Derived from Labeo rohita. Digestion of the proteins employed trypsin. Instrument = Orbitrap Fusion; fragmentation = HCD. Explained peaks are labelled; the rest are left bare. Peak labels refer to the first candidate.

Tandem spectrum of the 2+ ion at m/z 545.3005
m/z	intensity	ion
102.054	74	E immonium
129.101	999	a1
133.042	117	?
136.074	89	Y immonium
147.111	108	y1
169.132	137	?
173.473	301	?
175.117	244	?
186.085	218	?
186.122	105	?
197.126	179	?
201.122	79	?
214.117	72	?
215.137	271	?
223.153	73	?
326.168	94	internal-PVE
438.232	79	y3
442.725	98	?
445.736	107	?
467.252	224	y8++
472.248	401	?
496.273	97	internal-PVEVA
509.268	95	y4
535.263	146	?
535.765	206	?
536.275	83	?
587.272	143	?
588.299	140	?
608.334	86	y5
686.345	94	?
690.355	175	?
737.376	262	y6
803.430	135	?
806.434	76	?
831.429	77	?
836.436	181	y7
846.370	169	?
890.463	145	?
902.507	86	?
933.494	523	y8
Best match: (+57.02)-VPVEVAYQK
Conf.: 90%
PTMs: carbamidomethylation on the N-terminus | Monoisotopic mass: 1088.5866 Da | Bond coverage: 7 of 8 | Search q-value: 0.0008